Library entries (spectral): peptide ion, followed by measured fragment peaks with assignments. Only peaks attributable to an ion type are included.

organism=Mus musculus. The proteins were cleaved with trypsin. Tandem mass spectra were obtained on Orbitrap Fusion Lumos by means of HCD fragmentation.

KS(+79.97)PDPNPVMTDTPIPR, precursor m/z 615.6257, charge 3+
719.277 → 100.0 (b6)
930.471 → 81.4 (y8)
583.357 → 41.0 (y5)
799.429 → 32.8 (y7)
175.119 → 28.5 (y1)
482.309 → 28.2 (y4)
621.302 → 26.9 (b6-H3PO4)
912.457 → 17.4 (y8-H2O)
272.171 → 16.9 (y2)
458.207 → 14.1 (b8^2)
212.102 → 13.3 (int PN)
199.107 → 11.6 (int TP)
781.424 → 11.4 (y7-H2O)
508.182 → 11.3 (b4)
360.142 → 10.3 (b6^2)
Posterior probability: 0.99